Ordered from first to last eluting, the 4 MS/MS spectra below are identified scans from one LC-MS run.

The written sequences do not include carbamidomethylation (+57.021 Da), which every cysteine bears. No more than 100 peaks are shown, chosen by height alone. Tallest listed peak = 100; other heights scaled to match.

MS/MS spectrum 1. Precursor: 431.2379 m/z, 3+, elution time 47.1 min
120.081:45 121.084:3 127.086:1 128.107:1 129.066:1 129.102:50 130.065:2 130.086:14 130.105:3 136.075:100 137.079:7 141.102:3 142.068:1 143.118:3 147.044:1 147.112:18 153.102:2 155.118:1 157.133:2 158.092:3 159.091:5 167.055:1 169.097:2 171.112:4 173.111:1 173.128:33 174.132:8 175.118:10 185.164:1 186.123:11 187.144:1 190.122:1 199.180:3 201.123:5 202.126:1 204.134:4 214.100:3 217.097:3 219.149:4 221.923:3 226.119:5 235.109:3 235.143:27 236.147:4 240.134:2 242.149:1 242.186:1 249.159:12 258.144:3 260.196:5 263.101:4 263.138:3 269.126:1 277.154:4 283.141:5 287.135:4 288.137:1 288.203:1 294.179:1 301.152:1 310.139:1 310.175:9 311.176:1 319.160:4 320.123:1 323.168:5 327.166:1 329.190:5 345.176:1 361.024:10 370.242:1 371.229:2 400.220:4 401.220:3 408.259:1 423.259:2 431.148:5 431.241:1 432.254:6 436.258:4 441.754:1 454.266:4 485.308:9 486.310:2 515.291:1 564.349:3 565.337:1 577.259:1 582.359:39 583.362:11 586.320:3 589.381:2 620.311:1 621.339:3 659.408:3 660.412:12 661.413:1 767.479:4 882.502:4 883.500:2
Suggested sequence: YVFDGKPPQLK [0.99]
Fragment matches:
- Y immonium, 136.075
- y1-H2O, 129.102
- F immonium, 120.081
- y5, 582.359
- a2, 235.143
- y1, 147.112
- y1-NH3, 130.086
- int(GK), 186.123
- y5 isotope, 583.362
- y4, 485.308
- Y immonium isotope, 137.079
- int(PQ), 226.119
- int(PPQ), 323.168
- y2, 260.196
- y7, 767.479
- int(FD), 263.101
- a2 isotope, 236.147
- y8, 882.502
- b2, 263.138
- F immonium isotope, 121.084
- y1-H2O isotope, 130.105
- y3-NH3, 371.229
- y8 isotope, 883.500
- y4 isotope, 486.310
- y3-H2O, 370.242
- int(FDG), 320.123
- y8^2+, 441.754
- int(DGK), 301.152
- y9^2+, 515.291
- int(QL), 242.149
- p^3+, 431.241
- y5-NH3, 565.337
- y2-H2O, 242.186

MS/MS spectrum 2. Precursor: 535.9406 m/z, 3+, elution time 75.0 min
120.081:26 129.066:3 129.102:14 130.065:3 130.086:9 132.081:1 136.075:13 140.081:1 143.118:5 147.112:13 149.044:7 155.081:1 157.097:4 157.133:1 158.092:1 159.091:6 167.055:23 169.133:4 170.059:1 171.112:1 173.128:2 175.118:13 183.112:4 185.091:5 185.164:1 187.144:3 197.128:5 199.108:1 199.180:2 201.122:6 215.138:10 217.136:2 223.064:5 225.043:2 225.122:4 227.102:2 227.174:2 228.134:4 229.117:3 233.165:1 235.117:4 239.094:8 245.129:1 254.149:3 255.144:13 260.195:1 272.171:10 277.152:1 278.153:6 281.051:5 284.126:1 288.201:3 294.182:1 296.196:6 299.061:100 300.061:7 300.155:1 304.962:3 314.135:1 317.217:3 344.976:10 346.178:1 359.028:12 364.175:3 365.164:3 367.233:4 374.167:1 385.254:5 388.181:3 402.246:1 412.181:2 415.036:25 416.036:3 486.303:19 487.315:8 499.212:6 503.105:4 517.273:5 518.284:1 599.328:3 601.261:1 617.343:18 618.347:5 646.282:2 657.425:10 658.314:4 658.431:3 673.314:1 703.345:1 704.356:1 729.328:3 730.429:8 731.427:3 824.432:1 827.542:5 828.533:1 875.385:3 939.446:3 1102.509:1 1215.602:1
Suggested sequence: SPEGQFTQLMTLPR at M+1 [0.99]
Fragment matches:
- F immonium, 120.081
- y4, 486.303
- y5, 617.343
- y1, 175.118
- y2-NH3, 255.144
- y2, 272.171
- y6, 730.429
- b5, 499.212
- y5 isotope, 618.347
- b2, 185.091
- y3, 385.254
- a2, 157.097
- y6 isotope, 731.427
- b7-H2O, 729.328
- b8, 875.385
- y5-H2O, 599.328
- b6, 646.282
- int(PEGQ), 412.181
- int(LMT), 346.178
- y1-NH3, 158.092
- b3, 314.135

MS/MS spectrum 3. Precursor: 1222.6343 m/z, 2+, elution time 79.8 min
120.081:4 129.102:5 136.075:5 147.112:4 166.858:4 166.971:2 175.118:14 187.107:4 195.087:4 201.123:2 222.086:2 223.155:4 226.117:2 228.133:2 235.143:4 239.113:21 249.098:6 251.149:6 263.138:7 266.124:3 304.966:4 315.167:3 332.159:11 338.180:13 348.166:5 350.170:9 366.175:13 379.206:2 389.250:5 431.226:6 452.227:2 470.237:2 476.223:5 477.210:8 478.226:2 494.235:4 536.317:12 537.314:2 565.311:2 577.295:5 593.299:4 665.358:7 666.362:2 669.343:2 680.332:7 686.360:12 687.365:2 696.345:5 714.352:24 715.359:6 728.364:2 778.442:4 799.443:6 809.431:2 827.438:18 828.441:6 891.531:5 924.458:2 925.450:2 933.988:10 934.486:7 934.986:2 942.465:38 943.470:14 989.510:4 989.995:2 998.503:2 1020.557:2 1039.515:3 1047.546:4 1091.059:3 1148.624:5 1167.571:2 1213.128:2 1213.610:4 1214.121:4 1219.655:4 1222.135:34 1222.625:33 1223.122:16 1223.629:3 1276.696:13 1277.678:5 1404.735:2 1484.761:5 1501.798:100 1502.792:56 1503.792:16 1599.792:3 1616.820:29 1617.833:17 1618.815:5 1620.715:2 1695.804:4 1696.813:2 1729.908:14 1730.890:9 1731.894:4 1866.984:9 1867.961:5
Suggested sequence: VYSVQHLDPQGAQELLEFTIR at M+1 [0.99]
Fragment matches:
- y13, 1501.798
- y13 isotope, 1502.792
- b8, 942.465
- p^2+, 1222.135
- y14, 1616.820
- b6, 714.352
- b7, 827.438
- y14 isotope, 1617.833
- y13 2nd isotope, 1503.792
- y1, 175.118
- b8 isotope, 943.470
- y15, 1729.908
- int(HLD), 366.175
- y11, 1276.696
- a6, 686.360
- y4, 536.317
- b3-H2O, 332.159
- y16^2+, 933.988
- b3, 350.170
- y16, 1866.984
- y5, 665.358
- y16^2+ isotope, 934.486
- b2, 263.138
- b6 isotope, 715.359
- int(HL), 251.149
- b4-H2O, 431.226
- a7, 799.443
- b7 isotope, 828.441
- y7, 891.531
- b6-H2O, 696.345
- Y immonium, 136.075
- b5, 577.295
- y3, 389.250
- y9, 1148.624
- y13-NH3, 1484.761
- int(SV), 187.107
- y6, 778.442
- int(QHLD), 494.235
- p-NH3^2+, 1213.610
- F immonium, 120.081
- a2, 235.143
- y17-NH3^2+, 989.510
- y10, 1219.655
- p-NH3^2+ isotope, 1214.121
- int(HL-CO), 223.155
- y18^2+, 1047.546
- y19^2+, 1091.059
- y14-NH3, 1599.792
- int(SVQ), 315.167
- int(QH), 266.124
- b9, 1039.515
- int(YSVQ), 478.226
- int(PQ), 226.117
- y12, 1404.735
- b10, 1167.571
- b7-H2O, 809.431
- int(VQ), 228.133
- int(SVQH), 452.227
- y8, 1020.557
- int(QHL), 379.206
- a6 isotope, 687.365
- y5 isotope, 666.362
- p-H2O^2+, 1213.128
- b8-NH3, 925.450
- b8-H2O, 924.458
- y16^2+ 2nd isotope, 934.986

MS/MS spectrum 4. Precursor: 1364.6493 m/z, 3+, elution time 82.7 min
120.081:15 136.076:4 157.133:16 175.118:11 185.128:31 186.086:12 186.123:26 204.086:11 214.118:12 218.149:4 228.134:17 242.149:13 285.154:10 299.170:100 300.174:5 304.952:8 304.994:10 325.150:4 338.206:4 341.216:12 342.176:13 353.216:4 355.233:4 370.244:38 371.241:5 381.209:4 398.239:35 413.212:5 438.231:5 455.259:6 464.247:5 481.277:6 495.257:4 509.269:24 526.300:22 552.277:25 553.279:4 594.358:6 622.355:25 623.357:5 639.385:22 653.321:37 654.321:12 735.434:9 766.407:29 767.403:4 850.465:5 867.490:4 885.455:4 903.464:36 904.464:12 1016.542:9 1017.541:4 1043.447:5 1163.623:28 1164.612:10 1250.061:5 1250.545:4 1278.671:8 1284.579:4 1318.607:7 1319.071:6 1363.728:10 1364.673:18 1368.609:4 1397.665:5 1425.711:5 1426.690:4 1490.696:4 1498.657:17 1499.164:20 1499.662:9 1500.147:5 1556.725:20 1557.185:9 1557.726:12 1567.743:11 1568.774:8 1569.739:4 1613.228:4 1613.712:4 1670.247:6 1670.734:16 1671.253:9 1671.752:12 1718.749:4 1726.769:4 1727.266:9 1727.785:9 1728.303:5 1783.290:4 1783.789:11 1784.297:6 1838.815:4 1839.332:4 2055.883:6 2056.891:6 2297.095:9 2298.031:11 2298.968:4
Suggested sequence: LANVQLLDIDGGFVHSDGAISCHDMFDFLHLTGGGYAK at M+1 [0.99]
Fragment matches:
- b3, 299.170
- a4, 370.244
- y7, 653.321
- y9, 903.464
- b4, 398.239
- b2, 185.128
- y8, 766.407
- y11, 1163.623
- int(NV-CO), 186.123
- y6, 552.277
- b6-NH3, 622.355
- b5-NH3, 509.269
- b5, 526.300
- b6, 639.385
- y28^2+ isotope, 1499.164
- y14, 1556.725
- y28^2+, 1498.657
- int(VQ), 228.134
- a2, 157.133
- F immonium, 120.081
- int(NVQ), 342.176
- int(QL), 242.149
- int(VQL), 341.216
- int(NV), 214.118
- y7 isotope, 654.321
- y9 isotope, 904.464
- y14 isotope, 1557.726
- int(AN), 186.086
- y33^2+ isotope, 1783.789
- int(ANV), 285.154
- b7-NH3, 735.434
- y10, 1016.542
- y28^2+ 2nd isotope, 1499.662
- y32^2+ isotope, 1727.266
- y12, 1278.671
- y24^2+, 1318.607
- y33^2+ 2nd isotope, 1784.297
- int(NVQL), 455.259
- y18, 2055.883
- y18 isotope, 2056.891
- y31^2+, 1670.247
- b8-NH3, 850.465
- b3 isotope, 300.174
- b6-NH3 isotope, 623.357
- int(ANVQ), 413.212
- y23^2+, 1250.061
- y4, 438.231
- y13, 1425.711
- y32^2+, 1726.769
- y5, 495.257
- y6 isotope, 553.279
- Y immonium, 136.076
- y33^2+, 1783.290
- y34-NH3^2+ isotope, 1839.332
- int(QLL), 355.233
- y3, 381.209
- y9-H2O, 885.455
- y2, 218.149
- b8, 867.490
- y34-NH3^2+, 1838.815
- y10 isotope, 1017.541

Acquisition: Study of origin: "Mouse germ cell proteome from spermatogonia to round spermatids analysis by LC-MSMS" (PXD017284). Sample origin: Mus musculus. Conditions of this sample: material: male germ cells; fraction: fraction 4. Protein digestion was performed with trypsin. MS2 spectra: HCD, acquired on Q Exactive HF.